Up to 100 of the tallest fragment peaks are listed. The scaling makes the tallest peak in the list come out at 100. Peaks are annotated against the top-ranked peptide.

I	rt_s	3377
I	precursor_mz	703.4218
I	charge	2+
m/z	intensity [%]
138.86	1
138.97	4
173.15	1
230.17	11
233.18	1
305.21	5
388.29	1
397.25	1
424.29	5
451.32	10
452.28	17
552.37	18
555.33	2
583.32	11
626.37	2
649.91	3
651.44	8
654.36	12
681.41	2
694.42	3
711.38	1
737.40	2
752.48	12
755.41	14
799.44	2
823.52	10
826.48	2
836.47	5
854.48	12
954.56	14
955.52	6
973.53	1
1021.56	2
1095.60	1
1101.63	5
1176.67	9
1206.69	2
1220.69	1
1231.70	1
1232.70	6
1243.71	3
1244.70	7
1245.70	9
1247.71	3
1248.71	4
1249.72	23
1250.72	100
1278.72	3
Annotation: y1 +K[+304.2071] = 451.32; y2 +T = 552.37; y3 +V = 651.44; y4 +T = 752.48; y5 +A = 823.52; y6 +M = 954.56; b1 +[+304.2071]-F = 452.28; b2 +M = 583.32; b3 +A = 654.36; b4 +T = 755.41; b5 +V = 854.48; b6 +T = 955.52; b4-H2O = 737.40; b5-H2O = 836.47; a1 = 424.29; a2 = 555.33; a3 = 626.37; a5 = 826.48; p-H2O 2+ = 694.42; tag ion = 305.21
Candidates, best first:
#1 [+304.2071]-FMATVTK[+304.2071] (prob. 0.99)
PTMs: a TMTpro tag on the N-terminus and a TMTpro tag on K7
Molecular formula: C52[13C]14H110N10[15N]4O16S
Error: -0.4 ppm
Matched intensity: 45%
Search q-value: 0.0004
Species: Mus musculus
Precursor neutral mass: 1404.829 Da
Peptide ends: one end was not made by the enzyme
Stretches of unproven order: none

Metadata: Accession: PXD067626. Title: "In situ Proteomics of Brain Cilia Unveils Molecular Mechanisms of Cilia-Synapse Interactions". Sampled organism(s): Mus musculus. Proteolysis: trypsin. Frag. method: HCD.